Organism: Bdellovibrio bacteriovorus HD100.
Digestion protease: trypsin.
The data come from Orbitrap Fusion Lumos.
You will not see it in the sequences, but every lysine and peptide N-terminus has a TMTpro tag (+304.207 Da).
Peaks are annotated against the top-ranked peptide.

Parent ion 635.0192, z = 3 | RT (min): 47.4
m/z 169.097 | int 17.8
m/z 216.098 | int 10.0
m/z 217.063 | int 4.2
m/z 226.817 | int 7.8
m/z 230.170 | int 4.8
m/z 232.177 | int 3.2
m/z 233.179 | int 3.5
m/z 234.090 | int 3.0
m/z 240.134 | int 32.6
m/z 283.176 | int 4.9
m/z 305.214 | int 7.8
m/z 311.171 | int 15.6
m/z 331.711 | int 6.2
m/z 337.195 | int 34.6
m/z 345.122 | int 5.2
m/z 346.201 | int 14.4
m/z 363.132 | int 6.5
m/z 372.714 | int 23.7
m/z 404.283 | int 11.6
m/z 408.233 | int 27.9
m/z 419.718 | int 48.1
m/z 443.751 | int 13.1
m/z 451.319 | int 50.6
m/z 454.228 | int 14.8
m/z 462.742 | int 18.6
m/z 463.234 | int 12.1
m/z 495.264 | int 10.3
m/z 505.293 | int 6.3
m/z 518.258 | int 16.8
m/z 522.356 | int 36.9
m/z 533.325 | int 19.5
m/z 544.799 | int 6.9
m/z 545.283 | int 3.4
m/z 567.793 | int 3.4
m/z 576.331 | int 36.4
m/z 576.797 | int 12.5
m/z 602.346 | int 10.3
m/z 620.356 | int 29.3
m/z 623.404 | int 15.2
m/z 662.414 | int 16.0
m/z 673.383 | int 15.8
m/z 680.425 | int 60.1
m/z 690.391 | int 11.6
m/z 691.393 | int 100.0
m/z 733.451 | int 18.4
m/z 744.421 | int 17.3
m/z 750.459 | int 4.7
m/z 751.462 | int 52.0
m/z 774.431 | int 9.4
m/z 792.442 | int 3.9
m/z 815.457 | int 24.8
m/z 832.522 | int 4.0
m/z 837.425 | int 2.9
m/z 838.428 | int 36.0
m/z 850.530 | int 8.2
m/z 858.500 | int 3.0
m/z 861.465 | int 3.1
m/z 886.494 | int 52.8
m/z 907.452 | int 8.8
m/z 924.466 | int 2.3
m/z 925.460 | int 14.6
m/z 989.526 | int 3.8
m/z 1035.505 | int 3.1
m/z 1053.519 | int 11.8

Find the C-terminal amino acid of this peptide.
K (lysine).

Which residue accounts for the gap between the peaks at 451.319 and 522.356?
The spacing of 71.037 matches alanine (A), whose residue mass is 71.037.

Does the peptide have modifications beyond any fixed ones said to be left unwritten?
Modified: yes (oxidation on M5).

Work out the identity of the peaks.
mz,ion
451.319,y1 +K
522.356,y2 +A
623.404,y3 +T
680.425,y4 +G
751.462,y5 +A
850.530,y6 +V
404.283,b1 +V
533.325,b2 +E
620.356,b3 +S
691.393,b4 +A
838.428,b5 +M[Oxidation]
925.460,b6 +S
1053.519,b7 +Q
662.414,y4-18
331.711,y4-18(2+)
733.451,y5-18
832.522,y6-18
602.346,b3-18
673.383,b4-18
774.431,b5-64
861.465,b6-64
907.452,b6-18
989.526,b7-64
1035.505,b7-18
216.098,int SQ
345.122,int M[Oxidation]SQ-18
363.132,int M[Oxidation]SQ
305.214,whole tag

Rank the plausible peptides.
VESAM[Oxidation]SQVAGTAK (99%)

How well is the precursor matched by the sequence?
Against the calculated m/z of 635.0199, the error is -1.0 ppm.

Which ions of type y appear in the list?
y1, y2, y3, y4, y5 and y6.